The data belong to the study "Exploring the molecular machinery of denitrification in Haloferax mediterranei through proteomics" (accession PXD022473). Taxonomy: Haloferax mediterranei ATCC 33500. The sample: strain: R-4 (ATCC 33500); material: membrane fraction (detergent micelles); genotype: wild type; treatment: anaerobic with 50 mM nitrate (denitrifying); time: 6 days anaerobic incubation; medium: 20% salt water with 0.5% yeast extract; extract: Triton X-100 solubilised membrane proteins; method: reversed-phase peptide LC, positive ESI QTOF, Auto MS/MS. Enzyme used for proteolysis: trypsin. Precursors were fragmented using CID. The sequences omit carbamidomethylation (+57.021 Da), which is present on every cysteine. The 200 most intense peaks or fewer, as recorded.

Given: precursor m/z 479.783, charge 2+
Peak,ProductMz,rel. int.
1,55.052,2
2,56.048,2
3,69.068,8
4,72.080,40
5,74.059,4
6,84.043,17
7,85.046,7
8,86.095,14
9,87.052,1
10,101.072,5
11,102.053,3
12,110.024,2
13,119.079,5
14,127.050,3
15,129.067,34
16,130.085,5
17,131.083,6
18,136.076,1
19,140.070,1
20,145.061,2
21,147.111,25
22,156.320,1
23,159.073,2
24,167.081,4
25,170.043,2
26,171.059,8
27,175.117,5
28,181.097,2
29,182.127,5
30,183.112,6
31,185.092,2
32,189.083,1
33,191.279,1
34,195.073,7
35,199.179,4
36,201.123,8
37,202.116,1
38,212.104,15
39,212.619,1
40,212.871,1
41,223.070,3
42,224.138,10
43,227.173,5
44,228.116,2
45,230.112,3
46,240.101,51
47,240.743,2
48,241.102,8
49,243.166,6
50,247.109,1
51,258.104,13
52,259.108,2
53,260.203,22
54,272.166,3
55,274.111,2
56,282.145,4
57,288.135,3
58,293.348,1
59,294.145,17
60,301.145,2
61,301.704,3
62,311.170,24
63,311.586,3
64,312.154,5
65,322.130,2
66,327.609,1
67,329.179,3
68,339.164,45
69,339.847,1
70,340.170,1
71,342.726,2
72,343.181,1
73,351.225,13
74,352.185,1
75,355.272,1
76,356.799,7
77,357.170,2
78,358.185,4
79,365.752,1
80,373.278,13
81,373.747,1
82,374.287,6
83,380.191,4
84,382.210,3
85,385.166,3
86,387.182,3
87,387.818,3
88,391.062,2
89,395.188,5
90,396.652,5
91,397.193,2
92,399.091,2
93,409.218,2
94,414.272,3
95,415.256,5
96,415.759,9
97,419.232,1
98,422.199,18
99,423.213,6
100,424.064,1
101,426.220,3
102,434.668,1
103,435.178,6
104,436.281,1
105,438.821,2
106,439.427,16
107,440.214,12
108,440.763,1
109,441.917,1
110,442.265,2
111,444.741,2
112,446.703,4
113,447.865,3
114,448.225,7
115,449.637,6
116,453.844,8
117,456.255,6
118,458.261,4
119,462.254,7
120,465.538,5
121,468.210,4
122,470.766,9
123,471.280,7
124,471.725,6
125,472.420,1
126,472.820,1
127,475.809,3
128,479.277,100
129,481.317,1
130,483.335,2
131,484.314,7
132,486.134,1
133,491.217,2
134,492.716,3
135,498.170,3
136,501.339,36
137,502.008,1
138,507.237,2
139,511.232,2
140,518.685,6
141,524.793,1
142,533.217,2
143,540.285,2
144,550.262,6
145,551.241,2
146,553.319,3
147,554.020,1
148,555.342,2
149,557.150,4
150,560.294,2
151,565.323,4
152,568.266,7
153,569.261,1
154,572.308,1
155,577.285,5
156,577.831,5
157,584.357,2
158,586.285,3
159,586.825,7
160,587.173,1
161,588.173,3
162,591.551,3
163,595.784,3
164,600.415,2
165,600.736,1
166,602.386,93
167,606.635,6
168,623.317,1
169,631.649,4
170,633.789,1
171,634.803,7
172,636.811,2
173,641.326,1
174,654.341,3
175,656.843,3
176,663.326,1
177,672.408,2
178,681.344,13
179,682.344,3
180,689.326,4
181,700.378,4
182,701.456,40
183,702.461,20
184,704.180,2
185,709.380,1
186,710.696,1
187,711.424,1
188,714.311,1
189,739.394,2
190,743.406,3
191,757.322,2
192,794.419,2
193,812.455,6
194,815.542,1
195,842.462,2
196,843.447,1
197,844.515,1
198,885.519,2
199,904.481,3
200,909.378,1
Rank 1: EQVTQLLK
How sure: 99%
Modified residues: none
Cleavages seen: 6 of 7
Protein match: Elongation factor 1-alpha (tef1A, I3R1H3)
Position in protein: 162-169
Species: Haloferax mediterranei
Residues whose order the peaks leave open: none
Identified fragments:
147.11  y1
373.28  y3
501.34  y4
602.39  y5
701.46  y6
351.23  y6²⁺
415.26  y7²⁺
258.10  b2
357.17  b3
586.29  b5
812.46  b7
130.09  y1-NH3
243.17  y2-NH3
484.31  y4-NH3
240.10  b2-H2O
339.16  b3-H2O
440.21  b4-H2O
568.27  b5-H2O
569.26  b5-NH3
681.34  b6-H2O
102.05  a1
230.11  a2
329.18  a3
470.77  prec-H2O²⁺
183.11  VT-H2O internal
199.18  LL-CO internal
201.12  VT internal
227.17  LL internal
442.27  VTQL internal
72.08  V immonium
74.06  T immonium
84.04  E-H2O immonium
86.10  L/I immonium
101.07  Q immonium
241.10  b2-H2O M+1
259.11  b2 M+1
340.17  b3-H2O M+1
682.34  b6-H2O M+1
702.46  y6 M+1